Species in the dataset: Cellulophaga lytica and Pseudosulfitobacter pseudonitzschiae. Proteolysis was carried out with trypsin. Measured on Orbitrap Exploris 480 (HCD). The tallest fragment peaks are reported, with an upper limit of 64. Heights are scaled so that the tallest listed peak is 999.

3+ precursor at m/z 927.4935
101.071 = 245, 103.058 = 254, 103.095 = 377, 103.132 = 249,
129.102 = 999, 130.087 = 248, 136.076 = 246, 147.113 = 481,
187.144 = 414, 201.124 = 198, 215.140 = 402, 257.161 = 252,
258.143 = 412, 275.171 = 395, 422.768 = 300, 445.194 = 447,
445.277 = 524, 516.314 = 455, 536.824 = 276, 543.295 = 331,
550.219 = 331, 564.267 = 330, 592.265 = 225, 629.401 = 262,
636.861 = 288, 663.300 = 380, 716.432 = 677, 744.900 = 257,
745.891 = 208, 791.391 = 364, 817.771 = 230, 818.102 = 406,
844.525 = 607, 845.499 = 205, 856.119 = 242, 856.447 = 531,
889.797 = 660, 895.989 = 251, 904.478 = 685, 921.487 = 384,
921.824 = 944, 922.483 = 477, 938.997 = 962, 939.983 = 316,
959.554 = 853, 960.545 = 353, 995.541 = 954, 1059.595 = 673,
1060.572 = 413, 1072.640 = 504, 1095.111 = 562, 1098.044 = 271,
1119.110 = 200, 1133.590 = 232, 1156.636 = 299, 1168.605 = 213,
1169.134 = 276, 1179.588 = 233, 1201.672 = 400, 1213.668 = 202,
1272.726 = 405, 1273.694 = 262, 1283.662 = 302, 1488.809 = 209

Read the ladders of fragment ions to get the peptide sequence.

Precursor m/z 927.4935, charge 3+, neutral mass 2779.459 Da.

y ladder as read from the C-terminus, with water plus a proton (19.018) as the base:
y1 147.113: +128.095 = K
y2 275.171: +128.058 = Q
y4 445.277: +170.106 = a gap that fits A + V, or G + L/I (order open)
y5 516.314: +71.037 = A
y6 629.401: +113.087 = L/I
y7 716.432: +87.031 = S
y8 844.525: +128.093 = K
y9 959.554: +115.029 = D
y10 1072.640: +113.086 = L/I
y11 1201.672: +129.032 = E
y12 1272.726: +71.054 = A
y14 1488.809: +216.083 = a gap that fits C + L/I, or D + T, or E + S (order open)
From the last y ion to the intact peptide (MH+): 1291.66 = residues not identified by this step

b series, read from the N-terminus, beginning at a proton (1.007):
b2 215.140: +214.133 = a gap that fits L/I + T (order open)
b4 445.194: +230.054 = tentatively D + D
b5 592.265: +147.071 = F
b6 663.300: +71.035 = A
b7 791.391: +128.091 = K
b8 904.478: +113.087 = L/I
b(n) 1179.588: +275.110 = a gap that fits F + Q, or M(+15.99) + Q (order open)

The complement of y 1488.809 lies 113.08 from b 1179.588: L/I

Sequence with mass gaps: (214.133 Da)(230.054 Da)FAKL(275.110 Da)L(216.083 Da)AELDKSLA(170.106 Da)QK. L stands for leucine or isoleucine, which have the same mass.

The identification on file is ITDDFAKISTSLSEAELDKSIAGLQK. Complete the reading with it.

214.133: IT, 214.132 by calculation
230.054: DD, 230.054 by calculation
275.110: STS, 275.112 by calculation
216.083: SE, 216.075 by calculation
170.106: GL, 170.106 by calculation
The peptide's calculated mass is 2779.449 Da.

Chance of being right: 99%
Annotation: 147.113 [y1] | 275.171 [y2] | 445.277 [y4] | 516.314 [y5] | 629.401 [y6] | 716.432 [y7] | 844.525 [y8] | 422.768 [y8 2+] | 959.554 [y9] | 1072.640 [y10] | 536.824 [y10 2+] | 1201.672 [y11] | 1272.726 [y12] | 636.861 [y12 2+] | 1488.809 [y14] | 744.900 [y14 2+] | 938.997 [y18 2+] | 995.541 [y19 2+] | 1059.595 [y20 2+] | 1095.111 [y21 2+] | 817.771 [y23 3+] | 1283.662 [y24 2+] | 856.119 [y24 3+] | 889.797 [y25 3+] | 215.140 [b2] | 445.194 [b4] | 592.265 [b5] | 663.300 [b6] | 791.391 [b7] | 904.478 [b8] | 1179.588 [b11] | 1168.605 [b22 2+] | 129.102 [y1-H2O] | 130.087 [y1-NH3] | 257.161 [y2-H2O] | 258.143 [y2-NH3] | 187.144 [a2] | 564.267 [a5] | 921.487 [precursor-H2O 3+] | 921.824 [precursor-NH3 3+] | 201.124 [internal-IS] | 101.071 [imm(Q)] | 818.102 [y23 3+ isotope] | 856.447 [y24 3+ isotope]